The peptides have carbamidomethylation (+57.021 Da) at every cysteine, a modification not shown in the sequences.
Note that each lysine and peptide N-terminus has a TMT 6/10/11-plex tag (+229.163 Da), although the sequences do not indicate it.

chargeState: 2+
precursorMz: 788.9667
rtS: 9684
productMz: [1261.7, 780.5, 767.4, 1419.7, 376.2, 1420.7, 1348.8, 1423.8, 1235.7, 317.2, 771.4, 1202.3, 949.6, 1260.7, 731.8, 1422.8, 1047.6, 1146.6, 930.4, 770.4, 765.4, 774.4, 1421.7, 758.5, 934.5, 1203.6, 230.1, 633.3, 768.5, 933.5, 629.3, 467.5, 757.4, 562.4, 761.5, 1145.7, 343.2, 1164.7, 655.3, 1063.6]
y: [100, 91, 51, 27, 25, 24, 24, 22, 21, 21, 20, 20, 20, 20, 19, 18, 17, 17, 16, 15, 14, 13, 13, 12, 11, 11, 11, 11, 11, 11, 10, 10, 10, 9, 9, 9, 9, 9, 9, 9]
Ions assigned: 757.4 = y7; 1260.7 = y12; 317.2 = b1 +S; 933.5 = b7; 1145.7 = b9 +LV; 1146.6 = y11-NH3; 655.3 = b5-H2O
Suggested sequence: SPTGTFLLVGLSR
ID confidence: 75%

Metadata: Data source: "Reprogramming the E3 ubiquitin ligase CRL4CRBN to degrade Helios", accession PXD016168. The sample was prepared from Homo sapiens. The sample: run type: fraction series; strain: Jurkat; material: cells; health: T-cell acute lymphoblastic leukemia cell line; time: 4 hours; tmt channels: vehicle (DMSO) x3, ALV1 1 µM, ALV2 1 µM; fraction: 6. For digestion, trypsin was used. Setup: Orbitrap Fusion Lumos, CID. Expect fragment mass errors of up to 0.5 m/z.